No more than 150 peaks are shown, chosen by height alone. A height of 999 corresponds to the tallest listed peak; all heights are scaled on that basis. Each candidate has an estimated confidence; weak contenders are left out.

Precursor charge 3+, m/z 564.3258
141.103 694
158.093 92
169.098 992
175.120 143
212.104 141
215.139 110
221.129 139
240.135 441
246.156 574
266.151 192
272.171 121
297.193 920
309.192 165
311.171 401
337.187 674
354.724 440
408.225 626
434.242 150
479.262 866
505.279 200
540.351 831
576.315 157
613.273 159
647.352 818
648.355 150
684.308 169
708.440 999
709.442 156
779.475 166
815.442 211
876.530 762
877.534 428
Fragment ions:
y5 540.35
y7 708.44
y7(2+) 354.72
y8 779.48
y9 876.53
b2 169.10
b3 240.14
b4 311.17
b5 408.23
b6 479.26
b7 576.32
b8 647.35
b10 815.44
a2 141.10
internal-PAP 266.15
internal-PAK 297.19
internal-APAP 337.19
internal-PAPAP 434.24
internal-PAPAPA 505.28
b8 M+1 648.36
y7 M+1 709.44
y9 M+1 877.53
Best hit: PAAAPAPAPAPAPAPAKPK [0.99]
Monoisotopic mass: 1689.9566 Da
Precursor mass error: -0.6 ppm
Cleavages seen: 11 of 18
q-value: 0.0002
Organism: Mus musculus
Order not shown by the fragments: P1-A2, P9-A10, P13-A14, P15-K19

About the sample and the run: The origin of the sample is Mus musculus. Conditions of this sample: material: soleus muscle fiber sarcoplasm, laser-microdissected; extract: tryptic digest. The protease used was trypsin. The measurements were made on Q Exactive.